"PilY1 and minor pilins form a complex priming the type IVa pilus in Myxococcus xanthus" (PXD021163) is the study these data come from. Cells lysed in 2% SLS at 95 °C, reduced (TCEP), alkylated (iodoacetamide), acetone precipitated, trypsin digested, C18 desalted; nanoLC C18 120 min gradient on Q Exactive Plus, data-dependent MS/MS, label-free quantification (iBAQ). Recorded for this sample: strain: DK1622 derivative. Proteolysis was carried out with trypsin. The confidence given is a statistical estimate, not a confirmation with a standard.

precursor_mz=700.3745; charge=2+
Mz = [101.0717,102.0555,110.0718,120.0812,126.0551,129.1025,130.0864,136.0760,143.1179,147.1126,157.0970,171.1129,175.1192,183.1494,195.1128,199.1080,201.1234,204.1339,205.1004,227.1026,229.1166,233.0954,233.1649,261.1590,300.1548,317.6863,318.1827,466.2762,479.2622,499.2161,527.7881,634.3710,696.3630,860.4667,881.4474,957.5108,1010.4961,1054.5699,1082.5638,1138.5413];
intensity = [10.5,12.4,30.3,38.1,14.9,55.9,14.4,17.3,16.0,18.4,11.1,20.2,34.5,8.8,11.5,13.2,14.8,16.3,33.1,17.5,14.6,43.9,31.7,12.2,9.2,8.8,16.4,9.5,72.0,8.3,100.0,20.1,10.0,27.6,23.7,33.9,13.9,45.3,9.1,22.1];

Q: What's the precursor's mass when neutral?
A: With 1.00728 as the proton mass, (m/z − 1.00728) × 2 = 1398.734 Da.

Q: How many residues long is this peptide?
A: Residues: 13.

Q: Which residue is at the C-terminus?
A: Arginine, R.

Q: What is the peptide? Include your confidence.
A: TMLPPPEPAPPPR - 99%

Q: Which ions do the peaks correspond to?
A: 175.1192 -> y1+, 466.2762 -> y4+, 634.3710 -> y6+, 317.6863 -> y6++, 860.4667 -> y8+, 957.5108 -> y9+, 479.2622 -> y9++, 1054.5699 -> y10+, 527.7881 -> y10++, 233.0954 -> b2+, 205.1004 -> a2+, 318.1827 -> a3+, 195.1128 -> PP internal, 199.1080 -> PE-CO internal, 227.1026 -> PE internal, 102.0555 -> imm(E)

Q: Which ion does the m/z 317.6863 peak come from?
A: Ion y6++ is the peak at m/z 317.6863: the last 6 residues (PAPPPR), charge 2+.

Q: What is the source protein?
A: Serine/threonine protein kinase (MXAN_2586, Q1D968), residues 488 to 500.

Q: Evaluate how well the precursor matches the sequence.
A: We calculate m/z 700.3738, so the error is +1.1 ppm.